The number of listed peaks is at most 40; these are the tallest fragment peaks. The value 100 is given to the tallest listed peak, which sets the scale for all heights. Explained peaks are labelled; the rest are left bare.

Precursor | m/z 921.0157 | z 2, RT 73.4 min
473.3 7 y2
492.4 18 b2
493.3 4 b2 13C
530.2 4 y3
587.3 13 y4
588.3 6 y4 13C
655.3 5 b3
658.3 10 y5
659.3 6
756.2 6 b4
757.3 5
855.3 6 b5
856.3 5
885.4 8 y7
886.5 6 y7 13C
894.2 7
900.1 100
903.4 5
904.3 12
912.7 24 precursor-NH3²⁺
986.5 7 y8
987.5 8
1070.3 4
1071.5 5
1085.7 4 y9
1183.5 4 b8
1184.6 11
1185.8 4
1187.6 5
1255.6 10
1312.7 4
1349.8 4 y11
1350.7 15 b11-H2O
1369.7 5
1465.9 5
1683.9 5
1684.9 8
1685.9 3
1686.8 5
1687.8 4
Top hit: (tmt)-FDYTVTNLAGGPK(tmt)
Estimated confidence: 0.99
PTMs: a TMT 6/10/11-plex tag on the N-terminus and a TMT 6/10/11-plex tag on K13 | Calculated mass: 1840.0136 Da | Precursor mass error: +1.7 ppm | Explained intensity: 40% | Taxon: Mus musculus | Measured neutral mass: 1840.017 Da | Residues the ladder does not order: F1-D2, N7-L8, P12-K13

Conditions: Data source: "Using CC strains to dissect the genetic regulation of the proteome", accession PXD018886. Source species: Mus musculus. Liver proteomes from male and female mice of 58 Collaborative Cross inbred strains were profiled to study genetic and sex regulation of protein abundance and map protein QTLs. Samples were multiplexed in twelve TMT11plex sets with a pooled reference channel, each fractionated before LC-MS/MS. Liver lysed in urea/EPPS, reduced, alkylated, Lys-C/trypsin digested, TMT11plex labelled with pooled reference channel, basic pH reversed-phase fractionation (12 of 24 fractions), nanoLC on Accucore C18, Orbitrap Fusion Lumos SPS-MS3. Proteins were proteolysed with trypsin. MS instrument: Orbitrap Fusion Lumos | fragmentation: CID. Low-resolution MS/MS; allow 0.5 m/z on fragment masses.